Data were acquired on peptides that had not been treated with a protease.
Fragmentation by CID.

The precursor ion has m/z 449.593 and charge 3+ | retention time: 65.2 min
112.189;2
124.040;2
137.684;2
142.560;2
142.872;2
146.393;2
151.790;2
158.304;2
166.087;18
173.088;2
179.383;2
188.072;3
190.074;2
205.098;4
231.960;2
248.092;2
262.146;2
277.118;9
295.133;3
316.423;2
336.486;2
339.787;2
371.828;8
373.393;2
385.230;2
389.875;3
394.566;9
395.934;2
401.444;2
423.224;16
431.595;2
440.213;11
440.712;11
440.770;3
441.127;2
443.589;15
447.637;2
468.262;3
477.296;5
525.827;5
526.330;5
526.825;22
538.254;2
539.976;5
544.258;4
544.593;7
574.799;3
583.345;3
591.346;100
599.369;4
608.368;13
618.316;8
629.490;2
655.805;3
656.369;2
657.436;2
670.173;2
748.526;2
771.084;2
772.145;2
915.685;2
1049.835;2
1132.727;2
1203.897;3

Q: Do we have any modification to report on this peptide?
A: Modifications to report: none.

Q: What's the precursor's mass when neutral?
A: Applying (m/z − 1.00728) × 3 yields 1345.757 Da.

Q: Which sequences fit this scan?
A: MPKKRQALVEF
Probability: 99%

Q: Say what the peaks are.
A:
* 166.087 = y1
* 295.133 = y2
* 608.368 = y10(2+)
* 385.230 = b6(2+)
* 477.296 = b8(2+)
* 526.825 = b9(2+)
* 591.346 = b10(2+)
* 277.118 = y2-18
* 468.262 = b4-17
* 443.589 = precursor-18(3+)

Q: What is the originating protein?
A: Heterogeneous nuclear ribonucleoprotein L (HNRNPL, P14866), residues 134 to 144.